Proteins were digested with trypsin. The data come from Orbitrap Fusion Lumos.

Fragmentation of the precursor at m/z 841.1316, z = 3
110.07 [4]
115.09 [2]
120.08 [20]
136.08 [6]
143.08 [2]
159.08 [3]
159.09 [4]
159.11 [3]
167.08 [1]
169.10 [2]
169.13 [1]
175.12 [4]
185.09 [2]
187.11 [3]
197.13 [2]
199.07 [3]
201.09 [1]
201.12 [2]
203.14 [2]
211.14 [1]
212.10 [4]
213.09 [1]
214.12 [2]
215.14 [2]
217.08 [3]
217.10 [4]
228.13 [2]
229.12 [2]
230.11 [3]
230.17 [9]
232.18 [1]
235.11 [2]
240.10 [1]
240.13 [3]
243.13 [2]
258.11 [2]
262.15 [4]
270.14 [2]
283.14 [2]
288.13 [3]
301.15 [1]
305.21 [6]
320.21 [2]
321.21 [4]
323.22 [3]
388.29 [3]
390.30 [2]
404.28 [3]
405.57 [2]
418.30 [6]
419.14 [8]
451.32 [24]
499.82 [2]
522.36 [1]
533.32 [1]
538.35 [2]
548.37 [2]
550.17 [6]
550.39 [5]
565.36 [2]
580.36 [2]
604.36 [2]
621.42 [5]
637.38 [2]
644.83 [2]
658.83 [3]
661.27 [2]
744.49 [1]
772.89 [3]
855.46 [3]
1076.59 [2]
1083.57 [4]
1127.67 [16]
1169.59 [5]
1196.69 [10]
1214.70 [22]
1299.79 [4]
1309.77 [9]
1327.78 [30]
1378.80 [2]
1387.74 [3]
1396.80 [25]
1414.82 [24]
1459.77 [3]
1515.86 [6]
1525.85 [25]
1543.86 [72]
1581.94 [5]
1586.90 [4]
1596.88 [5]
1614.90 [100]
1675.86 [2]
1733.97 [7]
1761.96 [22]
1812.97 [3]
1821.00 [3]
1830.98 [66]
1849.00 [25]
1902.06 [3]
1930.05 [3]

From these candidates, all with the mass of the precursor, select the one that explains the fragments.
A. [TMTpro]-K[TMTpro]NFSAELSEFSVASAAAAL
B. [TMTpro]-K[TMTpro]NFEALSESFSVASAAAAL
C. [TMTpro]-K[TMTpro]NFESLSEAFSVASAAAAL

Choice C, [TMTpro]-K[TMTpro]NFESLSEAFSVASAAAAL.

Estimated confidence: 0.99
Ion assignments:
203.14 → y2
499.82 → b3(2+)
1127.67 → b4
1214.70 → b5
1327.78 → b6
1414.82 → b7
1543.86 → b8
1614.90 → b9
1761.96 → b10
1849.00 → b11
1196.69 → b5-H2O
1309.77 → b6-H2O
1396.80 → b7-H2O
1525.85 → b8-H2O
1596.88 → b9-H2O
1830.98 → b11-H2O
1930.05 → b12-H2O
1299.79 → a6
1515.86 → a8
1586.90 → a9
1733.97 → a10
1821.00 → a11
115.09 → internal-AA-CO
143.08 → internal-AA
159.08 → internal-AS
159.11 → internal-SV-CO
169.10 → internal-SV-H2O
187.11 → internal-SV
199.07 → internal-ES-H2O
201.09 → internal-EA
201.12 → internal-SL
212.10 → internal-ASA-H2O
214.12 → internal-AAA
217.08 → internal-ES
217.10 → internal-FS-H2O
230.11 → internal-ASA
235.11 → internal-FS
301.15 → internal-ASAA
120.08 → imm. F
305.21 → tag ion